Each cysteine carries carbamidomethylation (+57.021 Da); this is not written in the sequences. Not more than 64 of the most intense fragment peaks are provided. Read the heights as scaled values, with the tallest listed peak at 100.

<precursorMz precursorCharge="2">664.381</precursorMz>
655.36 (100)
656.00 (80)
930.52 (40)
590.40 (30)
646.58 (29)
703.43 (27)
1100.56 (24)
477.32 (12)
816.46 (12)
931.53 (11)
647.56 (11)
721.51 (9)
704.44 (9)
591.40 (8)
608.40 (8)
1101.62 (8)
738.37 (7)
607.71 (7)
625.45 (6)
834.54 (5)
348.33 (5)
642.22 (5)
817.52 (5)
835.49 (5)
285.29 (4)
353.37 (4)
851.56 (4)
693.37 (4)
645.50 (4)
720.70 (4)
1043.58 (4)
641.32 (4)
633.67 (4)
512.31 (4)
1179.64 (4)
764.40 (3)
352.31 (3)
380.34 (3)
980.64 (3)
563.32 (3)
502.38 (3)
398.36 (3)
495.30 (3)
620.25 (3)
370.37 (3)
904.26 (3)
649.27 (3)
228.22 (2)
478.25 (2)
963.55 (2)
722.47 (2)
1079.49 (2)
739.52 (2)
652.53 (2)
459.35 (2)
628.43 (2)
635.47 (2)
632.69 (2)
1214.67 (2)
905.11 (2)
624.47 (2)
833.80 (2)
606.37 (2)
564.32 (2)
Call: INGINLILENSK
Confidence: 0.99
Lower-ranked matches: n/a
Mods: none
Molecular formula: C58H102N16O19
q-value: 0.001
Protein's organism: Borreliella burgdorferi
Precursor neutral mass: 1326.747 Da
Assigned peaks: 228.22 is b2 | 285.29 is b3 | 348.33 is y3 | 352.31 is y6++ | 370.37 is a4 | 380.34 is b4-H2O | 398.36 is b4 | 459.35 is y4-H2O | 477.32 is y4 | 478.25 is y4 13C | 495.30 is b5-NH3 | 512.31 is b5 | 590.40 is y5 | 591.40 is y5 13C | 608.40 is b6-NH3 | 625.45 is b6 | 655.36 is prec-H2O++ | 703.43 is y6 | 704.44 is y6 13C | 721.51 is b7-NH3 | 722.47 is b7-NH3 13C | 738.37 is b7 | 739.52 is b7 13C | 816.46 is y7 | 817.52 is y7 13C | 834.54 is b8-NH3 | 851.56 is b8 | 930.52 is y8 | 931.53 is y8 13C | 963.55 is b9-NH3 | 980.64 is b9 | 1043.58 is y9 | 1100.56 is y10 | 1101.62 is y10 13C | 1214.67 is y11

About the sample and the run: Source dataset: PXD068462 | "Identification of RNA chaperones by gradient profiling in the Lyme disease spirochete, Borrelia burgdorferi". The analysed material came from Borreliella burgdorferi. Proteolytic enzyme: trypsin. The fragmentation method was CID, and the measurements were made on LTQ Orbitrap Velos. Low-resolution MS/MS; allow 0.5 m/z on fragment masses.